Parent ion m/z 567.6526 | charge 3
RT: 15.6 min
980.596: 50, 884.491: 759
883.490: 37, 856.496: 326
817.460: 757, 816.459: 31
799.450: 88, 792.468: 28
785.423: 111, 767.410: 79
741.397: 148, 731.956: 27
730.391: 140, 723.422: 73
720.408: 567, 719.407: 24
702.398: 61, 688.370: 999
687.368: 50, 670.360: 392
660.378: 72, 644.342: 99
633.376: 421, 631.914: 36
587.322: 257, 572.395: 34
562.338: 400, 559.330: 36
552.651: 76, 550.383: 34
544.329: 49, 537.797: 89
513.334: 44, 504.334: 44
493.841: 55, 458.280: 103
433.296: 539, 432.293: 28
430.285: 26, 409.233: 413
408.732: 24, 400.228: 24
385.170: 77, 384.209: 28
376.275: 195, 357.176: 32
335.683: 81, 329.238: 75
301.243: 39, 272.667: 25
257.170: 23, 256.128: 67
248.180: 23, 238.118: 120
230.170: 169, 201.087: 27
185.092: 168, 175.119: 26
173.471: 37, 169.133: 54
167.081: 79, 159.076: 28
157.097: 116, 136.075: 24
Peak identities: 376.275 (y1), 433.296 (y2), 562.338 (y3), 633.376 (y4), 720.408 (y5), 817.460 (y6), 409.233 (y6(2+)), 329.238 (b1), 458.280 (b2), 587.322 (b3), 688.370 (b4), 785.423 (b5), 884.491 (b6), 544.329 (y3-H2O), 272.667 (y3-H2O(2+)), 702.398 (y5-H2O), 799.450 (y6-H2O), 400.228 (y6-H2O(2+)), 670.360 (b4-H2O), 767.410 (b5-H2O), 301.243 (a1), 430.285 (a2), 559.330 (a3), 660.378 (a4), 856.496 (a6), 157.097 (int(PS-CO)), 159.076 (int(SA)), 167.081 (int(PS-H2O)), 185.092 (int(PS)), 201.087 (int(AE)), 238.118 (int(PSA-H2O)), 256.128 (int(PSA)), 385.170 (int(PSAE)), 230.170 (tag ion)
Putative peptide: (+229.16)-VEETPVPSAEGK(+229.16)
Certainty: 0.99
Other contenders: none
Chemical formula: C69[13C]8H127N15[15N]2O25 | Mass error: -2.3 ppm | Cleavages seen: 11 of 11 | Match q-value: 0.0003 | From protein: Altered inheritance of mitochondria protein 21 (CTHT_0042770, G0SAM1) | Precursor neutral mass: 1699.936 Da | Order not shown by the fragments: none

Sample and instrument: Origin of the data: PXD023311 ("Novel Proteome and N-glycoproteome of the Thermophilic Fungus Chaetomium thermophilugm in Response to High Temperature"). The sample originates from Thermochaetoides thermophila. Sample details: strain: CGMCC 3.17990; material: mycelium; medium: CCM medium; time: 3 days growth; temperature: 30, 50 and 55 °C mixed in one TMT set; fraction: 6. Digested with trypsin. The measurements used Q Exactive Plus as the mass spectrometer and HCD for fragmentation.